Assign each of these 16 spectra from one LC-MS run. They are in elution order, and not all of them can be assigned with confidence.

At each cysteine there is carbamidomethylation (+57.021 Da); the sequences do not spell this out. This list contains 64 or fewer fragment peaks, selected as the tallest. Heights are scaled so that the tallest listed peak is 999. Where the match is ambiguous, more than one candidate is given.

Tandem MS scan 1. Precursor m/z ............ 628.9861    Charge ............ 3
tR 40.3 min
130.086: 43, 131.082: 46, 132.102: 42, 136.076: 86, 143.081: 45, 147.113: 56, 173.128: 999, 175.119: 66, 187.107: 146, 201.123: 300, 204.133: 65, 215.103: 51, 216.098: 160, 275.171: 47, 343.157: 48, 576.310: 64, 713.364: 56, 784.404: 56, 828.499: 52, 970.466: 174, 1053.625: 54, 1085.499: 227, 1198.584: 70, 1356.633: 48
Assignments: 175.119 y1 | 576.310 y6 | 713.364 y7 | 784.404 y8 | 970.466 y10 | 1085.499 y11 | 1198.584 y12 | 1356.633 y14 | 201.123 b2 | 173.128 a2 | 187.107 internal VS | 216.098 internal SAG
Putative IDs:
1. TVSAGLSAIDGEAHATTAGR	fairly confident
Share of listed intensity explained: 79%
Neutral mass: 1883.936 Da

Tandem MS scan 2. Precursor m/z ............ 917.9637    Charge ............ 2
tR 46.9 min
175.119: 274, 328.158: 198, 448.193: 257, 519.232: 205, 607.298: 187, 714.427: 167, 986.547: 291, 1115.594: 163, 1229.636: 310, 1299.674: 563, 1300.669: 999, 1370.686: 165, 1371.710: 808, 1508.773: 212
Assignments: 175.119 y1 | 714.427 y8 | 1299.674 y14 | 1370.686 y15 | 328.158 b3 | 607.298 b6 | 448.193 b4-NH3 | 519.232 b5-NH3
Putative IDs:
1. QAQHAANEAAEAAAAALAR	fairly confident
Share of listed intensity explained: 42%
From protein: Serine--tRNA ligase (serS, A0A4Y4B7L3)
Neutral mass: 1833.913 Da

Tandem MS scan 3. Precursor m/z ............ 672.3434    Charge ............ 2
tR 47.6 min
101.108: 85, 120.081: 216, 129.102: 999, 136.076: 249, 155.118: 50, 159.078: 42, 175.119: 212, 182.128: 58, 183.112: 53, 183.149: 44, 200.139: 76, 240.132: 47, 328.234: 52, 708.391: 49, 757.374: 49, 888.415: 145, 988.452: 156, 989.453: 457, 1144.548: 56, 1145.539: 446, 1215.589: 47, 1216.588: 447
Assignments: 175.119 y1 | 988.452 y8 | 1144.548 y10 | 1215.589 y11 | 200.139 b2 | 182.128 b2-H2O | 183.112 b2-NH3 | 240.132 b3-NH3 | 101.108 a1 | 120.081 imm F
Putative IDs:
1. KAGVTMFFTGER	fairly confident
Share of listed intensity explained: 25%
From protein: Bifunctional phosphoribosylaminoimidazolecarboxamide formyltransferase/IMP cyclohydrolase (purH, A0ACD4B8Z2)
Neutral mass: 1342.672 Da

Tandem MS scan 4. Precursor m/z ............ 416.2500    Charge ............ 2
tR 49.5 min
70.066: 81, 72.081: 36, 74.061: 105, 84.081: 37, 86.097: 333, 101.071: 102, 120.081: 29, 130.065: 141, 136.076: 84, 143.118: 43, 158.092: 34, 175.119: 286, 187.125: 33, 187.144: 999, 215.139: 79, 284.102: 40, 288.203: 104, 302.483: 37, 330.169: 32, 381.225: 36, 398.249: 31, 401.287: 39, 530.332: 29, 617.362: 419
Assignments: 175.119 y1 | 288.203 y2 | 401.287 y3 | 530.332 y4 | 617.362 y5 | 215.139 b2 | 158.092 y1-NH3 | 74.061 a1 | 187.144 a2 | 86.097 imm L/I
Putative IDs:
1. TLSELLR	confident
Share of listed intensity explained: 76%
Neutral mass: 830.485 Da

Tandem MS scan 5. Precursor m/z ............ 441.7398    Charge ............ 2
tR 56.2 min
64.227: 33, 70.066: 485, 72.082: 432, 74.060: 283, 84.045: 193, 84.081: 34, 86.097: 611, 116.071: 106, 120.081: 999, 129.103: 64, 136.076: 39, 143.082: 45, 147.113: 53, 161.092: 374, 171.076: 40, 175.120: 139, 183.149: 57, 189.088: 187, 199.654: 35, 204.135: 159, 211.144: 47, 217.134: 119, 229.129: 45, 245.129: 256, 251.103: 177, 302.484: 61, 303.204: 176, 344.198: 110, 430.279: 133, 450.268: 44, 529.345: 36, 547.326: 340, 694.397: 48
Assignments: 147.113 y1 | 204.135 y2 | 303.204 y3 | 450.268 y4 | 547.326 y5 | 694.397 y6 | 189.088 b2 | 129.103 y1-H2O | 171.076 b2-H2O | 74.060 a1 | 161.092 a2 | 217.134 internal FP-CO | 245.129 internal FP | 344.198 internal PFV | 70.066 imm P | 72.082 imm V | 84.081 imm K-NH3 | 120.081 imm F
Putative IDs:
1. TSFPFVGK	confident
Share of listed intensity explained: 71%
From protein: Protein-export membrane protein SecF (secF, A0AAD3ZZW4)
Neutral mass: 881.465 Da

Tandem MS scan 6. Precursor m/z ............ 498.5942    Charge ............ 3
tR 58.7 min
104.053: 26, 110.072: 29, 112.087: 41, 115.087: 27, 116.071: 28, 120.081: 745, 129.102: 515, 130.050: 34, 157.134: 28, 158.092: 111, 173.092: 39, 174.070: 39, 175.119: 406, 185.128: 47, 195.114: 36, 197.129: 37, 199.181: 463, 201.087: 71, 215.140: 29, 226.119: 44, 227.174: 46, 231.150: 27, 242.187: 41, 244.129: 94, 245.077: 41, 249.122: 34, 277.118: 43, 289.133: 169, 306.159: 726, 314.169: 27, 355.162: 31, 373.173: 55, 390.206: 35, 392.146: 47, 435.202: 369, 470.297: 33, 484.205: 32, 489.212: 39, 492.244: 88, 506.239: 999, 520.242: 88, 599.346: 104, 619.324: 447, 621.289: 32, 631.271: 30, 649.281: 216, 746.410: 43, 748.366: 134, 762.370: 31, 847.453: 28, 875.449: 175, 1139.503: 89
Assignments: 175.119 y1 | 306.159 y2 | 435.202 y3 | 506.239 y4 | 619.324 y5 | 748.366 y6 | 1139.503 y9 | 227.174 b2 | 470.297 b4 | 746.410 b6 | 875.449 b7 | 158.092 y1-NH3 | 289.133 y2-NH3 | 489.212 y4-NH3 | 199.181 a2 | 847.453 a7 | 157.134 internal IA-CO | 173.092 internal AE-CO | 185.128 internal IA | 201.087 internal AE | 242.187 internal IK | 244.129 internal KD | 245.077 internal DE | 249.122 internal EF-CO | 277.118 internal EF | 314.169 internal EIA | 355.162 internal KDE-H2O | 373.173 internal KDE | 392.146 internal DEF | 520.242 internal KDEF | 104.053 imm M | 112.087 imm R-NH3 | 120.081 imm F
Putative IDs:
1. LIKDEFEIAEMR	confident
Share of listed intensity explained: 80%
Neutral mass: 1492.761 Da

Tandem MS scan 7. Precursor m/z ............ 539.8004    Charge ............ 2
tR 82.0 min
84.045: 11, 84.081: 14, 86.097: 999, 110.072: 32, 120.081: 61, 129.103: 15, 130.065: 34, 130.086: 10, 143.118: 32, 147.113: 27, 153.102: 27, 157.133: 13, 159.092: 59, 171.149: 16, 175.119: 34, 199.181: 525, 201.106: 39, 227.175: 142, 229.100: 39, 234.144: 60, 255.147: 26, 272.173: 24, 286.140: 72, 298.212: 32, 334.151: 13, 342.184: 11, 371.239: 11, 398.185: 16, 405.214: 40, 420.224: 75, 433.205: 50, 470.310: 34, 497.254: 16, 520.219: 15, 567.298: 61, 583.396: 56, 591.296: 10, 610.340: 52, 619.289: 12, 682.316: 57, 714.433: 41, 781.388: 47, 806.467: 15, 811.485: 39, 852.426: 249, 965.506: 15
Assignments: 147.113 y1 | 234.144 y2 | 420.224 y3 | 567.298 y4 | 682.316 y5 | 781.388 y6 | 852.426 y7 | 965.506 y8 | 227.175 b2 | 298.212 b3 | 129.103 y1-H2O | 130.086 y1-NH3 | 199.181 a2 | 286.140 internal AVD | 433.205 internal AVDF | 84.081 imm K-NH3 | 86.097 imm L/I | 120.081 imm F | 159.092 imm W
Putative IDs:
1. IIAVDFWSK	confident
Share of listed intensity explained: 78%
From protein: Succinate dehydrogenase, cytochrome b556 subunit (sdhC, A0ACD4B9J3)
Neutral mass: 1077.586 Da

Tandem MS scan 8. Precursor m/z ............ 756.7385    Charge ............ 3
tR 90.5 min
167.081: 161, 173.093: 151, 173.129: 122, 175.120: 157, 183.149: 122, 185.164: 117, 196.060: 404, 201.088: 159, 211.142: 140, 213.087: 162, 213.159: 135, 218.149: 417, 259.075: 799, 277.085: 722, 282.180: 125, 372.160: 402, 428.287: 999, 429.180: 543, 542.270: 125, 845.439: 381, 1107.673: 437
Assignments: 218.149 y2 | 428.287 y4 | 1107.673 y11 | 277.085 b2 | 213.087 b2-CH4SO | 259.075 b2-H2O | 372.160 b3-H2O | 429.180 b4-H2O | 542.270 b5-H2O | 845.439 b8-CH4SO | 183.149 internal PL-CO | 211.142 internal PL | 282.180 internal PLA
Putative IDs:
1. EM(+15.99)LGLYVSDHPLAGLEVPLAK	tentative
Neutral mass: 2267.194 Da

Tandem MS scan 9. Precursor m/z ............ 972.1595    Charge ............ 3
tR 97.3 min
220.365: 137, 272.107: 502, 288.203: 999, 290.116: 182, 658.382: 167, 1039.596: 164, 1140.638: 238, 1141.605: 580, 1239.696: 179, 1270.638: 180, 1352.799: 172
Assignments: 288.203 y2 | 658.382 y6 | 1039.596 y11 | 1140.638 y12 | 1239.696 y13 | 1352.799 y14 | 290.116 b3 | 272.107 b3-H2O
Putative IDs:
1. GTMLDASSVFYM(+15.99)DKLVTGPAGVGVVDIR	fairly confident
Share of listed intensity explained: 74%
Neutral mass: 2913.457 Da

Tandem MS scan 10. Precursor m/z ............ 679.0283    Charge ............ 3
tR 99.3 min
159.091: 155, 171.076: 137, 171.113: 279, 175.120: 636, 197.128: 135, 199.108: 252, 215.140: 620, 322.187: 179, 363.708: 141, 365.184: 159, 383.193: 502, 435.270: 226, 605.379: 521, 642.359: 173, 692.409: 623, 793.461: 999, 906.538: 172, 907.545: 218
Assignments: 175.120 y1 | 322.187 y2 | 435.270 y3 | 605.379 y5 | 692.409 y6 | 793.461 y7 | 906.538 y8 | 383.193 b4-H2O | 215.140 a2 | 171.113 internal GL | 199.108 internal PT
Putative IDs:
1. ELTGLPTSDGGTLTSGLLFR	fairly confident
Share of listed intensity explained: 82%
Neutral mass: 2034.063 Da

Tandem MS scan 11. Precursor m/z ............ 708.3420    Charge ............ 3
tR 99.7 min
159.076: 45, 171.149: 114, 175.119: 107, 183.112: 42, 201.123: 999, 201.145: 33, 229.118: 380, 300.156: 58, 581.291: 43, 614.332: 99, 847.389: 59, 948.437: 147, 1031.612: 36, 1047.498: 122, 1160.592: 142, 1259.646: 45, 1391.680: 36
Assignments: 175.119 y1 | 581.291 y5 | 847.389 y7 | 948.437 y8 | 1047.498 y9 | 1160.592 y10 | 1259.646 y11 | 229.118 b2 | 300.156 b3 | 201.123 a2 | 159.076 internal AS
Putative IDs:
1. DLASGGMTMVLVTHEMGFAR	fairly confident
Share of listed intensity explained: 86%
From protein: Amino acid ABC transporter ATP-binding protein (NMQ05_01985, A0ACD4B7F6)
Neutral mass: 2122.004 Da

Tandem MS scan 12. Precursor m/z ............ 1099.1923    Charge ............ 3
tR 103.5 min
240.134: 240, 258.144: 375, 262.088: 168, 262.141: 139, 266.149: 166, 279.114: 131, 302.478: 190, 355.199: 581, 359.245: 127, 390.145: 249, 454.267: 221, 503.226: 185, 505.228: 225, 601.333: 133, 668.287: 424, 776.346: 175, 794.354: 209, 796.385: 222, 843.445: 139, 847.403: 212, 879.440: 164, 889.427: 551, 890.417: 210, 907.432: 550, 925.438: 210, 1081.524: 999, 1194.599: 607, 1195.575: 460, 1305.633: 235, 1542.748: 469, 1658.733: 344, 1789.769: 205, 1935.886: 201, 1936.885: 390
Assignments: 262.141 y2 | 505.228 y4 | 668.287 y5 | 796.385 y6 | 925.438 y7 | 1081.524 y9 | 1194.599 y10 | 1542.748 y13 | 1935.886 y16 | 258.144 b3 | 794.354 b8 | 907.432 b9 | 1305.633 y11-NH3 | 240.134 b3-H2O | 776.346 b8-H2O | 889.427 b9-H2O | 890.417 b9-NH3 | 879.440 a9 | 262.088 internal GGM(+15.99) | 355.199 internal PSVA | 390.145 internal GGM(+15.99)Q | 454.267 internal PSVAV | 601.333 internal PSVAVF | 1936.885 y16 iso1
Putative IDs:
1. VGTFGGM(+15.99)QIPSVAVFMDGYQLGVEKYNEDK	fairly confident
Share of listed intensity explained: 79%
Neutral mass: 3294.555 Da

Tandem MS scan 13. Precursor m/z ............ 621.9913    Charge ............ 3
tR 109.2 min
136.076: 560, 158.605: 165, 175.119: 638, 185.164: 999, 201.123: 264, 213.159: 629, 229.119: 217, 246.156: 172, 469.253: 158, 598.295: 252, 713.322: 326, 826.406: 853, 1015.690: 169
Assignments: 175.119 y1 | 469.253 y3 | 598.295 y4 | 713.322 y5 | 826.406 y6 | 213.159 b2 | 185.164 a2 | 201.123 internal LD-CO | 229.119 internal LD
Putative IDs:
1. LVLAANENNVLDEFFR	fairly confident
Share of listed intensity explained: 80%
Neutral mass: 1862.952 Da

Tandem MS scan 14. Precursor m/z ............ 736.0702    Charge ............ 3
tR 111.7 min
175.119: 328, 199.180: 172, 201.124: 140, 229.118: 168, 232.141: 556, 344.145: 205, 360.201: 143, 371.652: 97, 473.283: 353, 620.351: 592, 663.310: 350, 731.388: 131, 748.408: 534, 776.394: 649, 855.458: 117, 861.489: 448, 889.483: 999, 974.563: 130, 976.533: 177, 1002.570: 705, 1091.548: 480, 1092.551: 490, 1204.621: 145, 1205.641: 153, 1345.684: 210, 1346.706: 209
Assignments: 175.119 y1 | 232.141 y2 | 360.201 y3 | 473.283 y4 | 620.351 y5 | 748.408 y6 | 861.489 y7 | 976.533 y8 | 1091.548 y9 | 1204.621 y10 | 663.310 b5 | 776.394 b6 | 889.483 b7 | 1002.570 b8 | 1345.684 b11 | 731.388 y6-NH3 | 974.563 a8 | 201.124 internal EV-CO | 229.118 internal EV | 344.145 internal EVD | 1092.551 y9 iso1
Putative IDs:
1. YREVDILLIDDIQFLQGR	confident
Share of listed intensity explained: 91%
Neutral mass: 2205.189 Da

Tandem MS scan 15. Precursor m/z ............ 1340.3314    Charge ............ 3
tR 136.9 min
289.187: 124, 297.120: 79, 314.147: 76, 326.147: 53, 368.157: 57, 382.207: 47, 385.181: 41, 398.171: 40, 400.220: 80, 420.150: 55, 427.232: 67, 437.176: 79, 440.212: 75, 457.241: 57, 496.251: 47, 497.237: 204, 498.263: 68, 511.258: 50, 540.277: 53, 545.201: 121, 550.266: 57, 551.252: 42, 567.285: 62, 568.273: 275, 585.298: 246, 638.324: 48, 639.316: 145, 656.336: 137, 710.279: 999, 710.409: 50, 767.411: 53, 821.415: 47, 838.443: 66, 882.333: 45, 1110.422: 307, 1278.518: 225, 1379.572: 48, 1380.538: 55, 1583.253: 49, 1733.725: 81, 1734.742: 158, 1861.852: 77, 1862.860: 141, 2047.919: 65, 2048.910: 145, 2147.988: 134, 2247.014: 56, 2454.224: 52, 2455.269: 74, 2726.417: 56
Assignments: 710.279 y7 | 882.333 y9 | 1110.422 y11 | 1278.518 y13 | 1379.572 y14 | 1733.725 y17 | 1861.852 y18 | 2047.919 y20 | 400.220 b4 | 585.298 b6 | 656.336 b7 | 382.207 b4-H2O | 496.251 b5-H2O | 497.237 b5-NH3 | 567.285 b6-H2O | 568.273 b6-NH3 | 638.324 b7-H2O | 639.316 b7-NH3 | 838.443 b9-H2O | 314.147 internal QNA | 385.181 internal QNAA | 427.232 internal ALQN | 545.201 internal PSGGMD | 1734.742 y17 iso1 | 1862.860 y18 iso1 | 2048.910 y20 iso1
Putative IDs:
1. SALQNAASIAALFLTTEAVVADKPEKTPAPMGDPSGGMDF	fairly confident
Share of listed intensity explained: 72%
Neutral mass: 4017.972 Da

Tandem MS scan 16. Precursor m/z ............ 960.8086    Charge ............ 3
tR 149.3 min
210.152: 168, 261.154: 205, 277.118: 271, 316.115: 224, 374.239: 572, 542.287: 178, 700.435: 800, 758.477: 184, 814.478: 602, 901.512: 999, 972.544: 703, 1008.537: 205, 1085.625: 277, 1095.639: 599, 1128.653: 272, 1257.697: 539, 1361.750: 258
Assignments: 700.435 y6 | 814.478 y7 | 901.512 y8 | 972.544 y9 | 1085.625 y10 | 1361.750 y12 | 277.118 internal FE
Putative IDs:
1. LEENASPENFMSAVFELASNPTLLTR	tentative
Neutral mass: 2879.404 Da
Apparently also in the isolation window: VIQDGKELVIIAEDVEGEALATLVLNK (3+), giving 261.154 y2 | 374.239 y3 | 758.477 y7 | 1095.639 b10 | 1257.697 y12

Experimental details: The sample is from Microbacterium sp. Sample conditions: strain: HG3. Digestion of the proteins employed trypsin. Note that the instrument was Q Exactive HF.